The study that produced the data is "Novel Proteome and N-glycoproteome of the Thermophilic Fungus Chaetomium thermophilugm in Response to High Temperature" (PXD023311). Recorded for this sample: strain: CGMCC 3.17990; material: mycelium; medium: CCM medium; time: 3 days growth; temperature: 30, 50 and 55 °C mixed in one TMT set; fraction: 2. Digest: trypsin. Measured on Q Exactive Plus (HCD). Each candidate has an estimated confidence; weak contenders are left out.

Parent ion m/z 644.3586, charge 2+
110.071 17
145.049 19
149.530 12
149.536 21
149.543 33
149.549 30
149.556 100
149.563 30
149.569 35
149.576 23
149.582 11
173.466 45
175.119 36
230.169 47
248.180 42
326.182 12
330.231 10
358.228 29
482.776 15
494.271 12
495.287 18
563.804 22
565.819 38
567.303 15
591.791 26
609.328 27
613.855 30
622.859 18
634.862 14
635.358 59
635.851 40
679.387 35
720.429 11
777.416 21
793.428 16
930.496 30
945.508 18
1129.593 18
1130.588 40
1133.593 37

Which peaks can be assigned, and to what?
110.07 -> immonium H; 175.12 -> y1; 230.17 -> whole tag; 326.18 -> y3-NH3; 330.23 -> a1; 358.23 -> b1; 494.27 -> y5-NH3; 495.29 -> b2; 609.33 -> b3; 635.36 -> precursor-H2O^2; 635.85 -> precursor-NH3^2; 679.39 -> y7; 777.42 -> b5; 793.43 -> y8; 930.50 -> y9; 945.51 -> b7

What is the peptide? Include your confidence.
1) [+229.1629]-QHNPAPAPAR (firm, 99%)

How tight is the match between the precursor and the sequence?
The deviation from the calculated m/z of 644.3596 is -1.6 ppm.